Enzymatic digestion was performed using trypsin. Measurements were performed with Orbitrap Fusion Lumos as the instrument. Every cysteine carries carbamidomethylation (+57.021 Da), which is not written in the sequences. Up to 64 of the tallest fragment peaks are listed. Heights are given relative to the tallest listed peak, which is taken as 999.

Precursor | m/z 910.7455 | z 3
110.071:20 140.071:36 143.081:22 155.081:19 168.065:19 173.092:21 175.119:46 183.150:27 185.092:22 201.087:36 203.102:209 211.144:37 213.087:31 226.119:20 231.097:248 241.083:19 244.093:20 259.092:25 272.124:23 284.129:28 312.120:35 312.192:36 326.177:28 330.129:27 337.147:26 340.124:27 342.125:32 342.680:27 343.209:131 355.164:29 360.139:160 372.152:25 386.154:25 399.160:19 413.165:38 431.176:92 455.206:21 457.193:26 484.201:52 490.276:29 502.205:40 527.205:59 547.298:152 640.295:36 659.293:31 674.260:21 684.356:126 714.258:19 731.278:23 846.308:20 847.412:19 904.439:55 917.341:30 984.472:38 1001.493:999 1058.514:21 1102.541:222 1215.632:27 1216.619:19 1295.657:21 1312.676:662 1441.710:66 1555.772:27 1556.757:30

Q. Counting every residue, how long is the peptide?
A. The peptide is 27 residues long.

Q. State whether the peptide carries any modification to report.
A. No, there is none to report.

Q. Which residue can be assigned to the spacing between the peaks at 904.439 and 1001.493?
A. Peak-to-peak difference 97.054; matches proline (P), residue mass 97.053.

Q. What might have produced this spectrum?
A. TEEAAADGGGGMQNEPLTPGYHGFPAR, 99%

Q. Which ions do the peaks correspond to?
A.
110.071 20 imm(H)
140.071 36 n/a
143.081 22 internal-AA
155.081 19 internal-PG
168.065 19 n/a
173.092 21 internal-EA-CO
175.119 46 y(1)
183.150 27 internal-PL-CO
185.092 22 n/a
201.087 36 internal-EA
203.102 209 a(2)
211.144 37 internal-PL
213.087 31 b(2)-H2O
226.119 20 n/a
231.097 248 b(2)
241.083 19 internal-EE-H2O
244.093 20 internal-NE
259.092 25 internal-EE
272.124 23 internal-EAA
284.129 28 n/a
312.120 35 internal-EEA-H2O
312.192 36 internal-PLT
326.177 28 n/a
330.129 27 internal-EEA
337.147 26 n/a
340.124 27 n/a
342.125 32 b(3)-H2O
342.680 27 y(6)++
343.209 131 y(3)
355.164 29 n/a
360.139 160 b(3)
372.152 25 internal-QNE
386.154 25 n/a
399.160 19 n/a
413.165 38 b(4)-H2O
431.176 92 b(4)
455.206 21 internal-PGYH
457.193 26 n/a
484.201 52 b(5)-H2O
490.276 29 y(4)
502.205 40 n/a
527.205 59 n/a
547.298 152 y(5)
640.295 36 n/a
659.293 31 internal-PGYHGF
674.260 21 n/a
684.356 126 y(6)
714.258 19 n/a
731.278 23 n/a
846.308 20 n/a
847.412 19 y(7)
904.439 55 y(8)
917.341 30 n/a
984.472 38 y(9)-NH3
1001.493 999 y(9)
1058.514 21 n/a
1102.541 222 y(10)
1215.632 27 y(11)
1216.619 19 n/a
1295.657 21 y(12)-NH3
1312.676 662 y(12)
1441.710 66 y(13)
1555.772 27 y(14)
1556.757 30 n/a

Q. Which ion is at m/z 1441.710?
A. That peak, m/z 1441.710, is y(13): the last 13 residues (EPLTPGYHGFPAR), charge 1+.

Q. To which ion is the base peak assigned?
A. The ion observed at m/z 1001.493 is y(9). It represents the last 9 residues (PGYHGFPAR), charge 1+.

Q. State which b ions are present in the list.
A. b2, b3 and b4.

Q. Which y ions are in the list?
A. y1, y3, y4, y5, y6, y7, y8, y9, y10, y11, y12, y13 and y14.